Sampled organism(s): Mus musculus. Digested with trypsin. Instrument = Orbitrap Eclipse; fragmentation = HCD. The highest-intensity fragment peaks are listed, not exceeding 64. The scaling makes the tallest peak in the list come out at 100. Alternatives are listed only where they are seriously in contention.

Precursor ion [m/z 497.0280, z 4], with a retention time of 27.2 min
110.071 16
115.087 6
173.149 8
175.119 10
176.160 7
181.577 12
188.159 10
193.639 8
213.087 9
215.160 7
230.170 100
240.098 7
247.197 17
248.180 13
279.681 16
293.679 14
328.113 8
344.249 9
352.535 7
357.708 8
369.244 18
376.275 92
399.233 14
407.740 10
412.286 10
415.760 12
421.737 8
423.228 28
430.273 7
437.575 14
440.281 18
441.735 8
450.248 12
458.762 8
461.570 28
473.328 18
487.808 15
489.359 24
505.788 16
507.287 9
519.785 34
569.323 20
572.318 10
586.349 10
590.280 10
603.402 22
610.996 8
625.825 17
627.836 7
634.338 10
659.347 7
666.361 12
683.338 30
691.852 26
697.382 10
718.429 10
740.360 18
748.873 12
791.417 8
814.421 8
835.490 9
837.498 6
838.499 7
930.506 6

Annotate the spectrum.
376.275  y1
489.359  y2
603.402  y3
718.429  y4
930.506  y6
572.318  y8^2
193.639  b1^2
586.349  b3
293.679  b3^2
357.708  b4^2
421.737  b5^2
450.248  b6^2
352.535  b7^3
634.338  b9^2
423.228  b9^3
691.852  b10^2
461.570  b10^3
748.873  b11^2
627.836  y9-NH3^2
791.417  y12-H2O^2
440.281  b2-NH3
569.323  b3-NH3
697.382  b4-NH3
441.735  b6-NH3^2
519.785  b7-NH3^2
625.825  b9-NH3^2
683.338  b10-NH3^2
740.360  b11-NH3^2
213.087  internal PD
328.113  internal PDD
230.170  intact tag

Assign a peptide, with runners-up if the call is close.
  [+229.1629]-RAEQQGRPDDNLK[+229.1629] 99%

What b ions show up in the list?
b1, b3, b4, b5, b6, b7, b9, b10 and b11.

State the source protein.
Adenylate kinase isoenzyme 5 (Ak5, Q920P5), residues 257 to 269.

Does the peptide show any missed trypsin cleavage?
1 missed, following R1.

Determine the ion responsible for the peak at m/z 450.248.
Assignment for m/z 450.248: b6^2, i.e. the first 6 residues (RAEQQG), charge 2+.